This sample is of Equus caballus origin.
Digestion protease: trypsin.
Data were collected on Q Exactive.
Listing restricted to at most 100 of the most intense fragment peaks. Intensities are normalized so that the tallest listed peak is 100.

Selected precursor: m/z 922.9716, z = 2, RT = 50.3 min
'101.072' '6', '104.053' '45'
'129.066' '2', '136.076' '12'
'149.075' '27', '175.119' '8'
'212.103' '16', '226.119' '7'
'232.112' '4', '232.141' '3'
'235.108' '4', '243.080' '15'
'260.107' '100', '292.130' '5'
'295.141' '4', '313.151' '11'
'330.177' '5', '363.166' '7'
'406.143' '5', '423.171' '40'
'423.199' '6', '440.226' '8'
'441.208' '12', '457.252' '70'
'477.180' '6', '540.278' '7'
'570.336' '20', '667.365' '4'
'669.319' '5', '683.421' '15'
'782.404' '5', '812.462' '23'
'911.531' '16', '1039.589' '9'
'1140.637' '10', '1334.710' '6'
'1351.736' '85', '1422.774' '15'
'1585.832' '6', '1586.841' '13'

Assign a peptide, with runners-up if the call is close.
MQYAPNTQVEILPQGR
Posterior probability: 0.99

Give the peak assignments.
Imm-Q 101.072
Imm-M 104.053
Imm-Y 136.076
y1+ 175.119
internal-PN 212.103
internal-PQ 226.119
a2+ 232.112
y2+ 232.141
internal-YA 235.108
b2-NH3+ 243.080
b2+ 260.107
internal-QY 292.130
internal-PNT-H2O 295.141
internal-PNT 313.151
internal-QYA 363.166
b3-NH3+ 406.143
b3+ 423.171
y4-NH3+ 440.226
internal-PNTQ 441.208
y4+ 457.252
b4-NH3+ 477.180
internal-PNTQV 540.278
y5+ 570.336
y12-H2O++ 667.365
internal-PNTQVE 669.319
y6+ 683.421
y7+ 812.462
y8+ 911.531
y9+ 1039.589
y10+ 1140.637
y12-NH3+ 1334.710
y12+ 1351.736
y13+ 1422.774
y14+ 1585.832

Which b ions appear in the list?
b2 and b3.

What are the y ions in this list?
y1, y2, y4, y5, y6, y7, y8, y9, y10, y12, y13 and y14.

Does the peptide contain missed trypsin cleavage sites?
No missed sites.

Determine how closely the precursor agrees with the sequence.
The deviation from the calculated m/z of 922.9698 is +1.9 ppm.